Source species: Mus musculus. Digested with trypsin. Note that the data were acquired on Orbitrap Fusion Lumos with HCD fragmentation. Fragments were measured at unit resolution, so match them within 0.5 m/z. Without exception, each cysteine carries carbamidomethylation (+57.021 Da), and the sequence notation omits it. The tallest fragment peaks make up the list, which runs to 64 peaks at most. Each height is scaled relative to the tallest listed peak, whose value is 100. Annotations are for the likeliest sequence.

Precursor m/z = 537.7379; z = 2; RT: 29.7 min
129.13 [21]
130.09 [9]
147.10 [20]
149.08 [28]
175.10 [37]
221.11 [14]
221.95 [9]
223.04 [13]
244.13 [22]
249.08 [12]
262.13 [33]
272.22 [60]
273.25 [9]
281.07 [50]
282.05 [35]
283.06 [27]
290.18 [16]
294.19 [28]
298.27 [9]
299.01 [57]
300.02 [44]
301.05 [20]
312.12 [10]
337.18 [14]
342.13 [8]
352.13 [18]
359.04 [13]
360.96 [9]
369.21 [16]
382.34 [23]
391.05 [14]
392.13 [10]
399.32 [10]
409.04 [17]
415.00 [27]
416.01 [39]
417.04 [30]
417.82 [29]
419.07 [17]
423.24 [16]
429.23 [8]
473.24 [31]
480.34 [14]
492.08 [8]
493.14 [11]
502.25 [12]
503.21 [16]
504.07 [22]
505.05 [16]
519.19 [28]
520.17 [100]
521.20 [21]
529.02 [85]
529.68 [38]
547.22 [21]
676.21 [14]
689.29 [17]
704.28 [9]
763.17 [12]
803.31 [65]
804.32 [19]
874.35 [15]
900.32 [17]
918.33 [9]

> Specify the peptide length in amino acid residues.
Peptide length = 9 residues.

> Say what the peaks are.
y1 +R = 175.10, y2 +D = 290.18, y4 +KE = 547.22, y5 +E = 676.21, y6 +S = 763.17, b3 +[-17.0265]-QEA = 312.12, b4 +S = 399.32, b8 = 900.32, b2-H2O = 223.04, b3-H2O = 294.19, p-H2O++ = 529.02, p-NH3++ = 529.68

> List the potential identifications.
[-17.0265]-QEASEKEDR (high)

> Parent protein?
Leucine-rich repeat-containing protein 47 (Lrrc47, Q505F5), residues 273 to 281.

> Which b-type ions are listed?
b3, b4 and b8.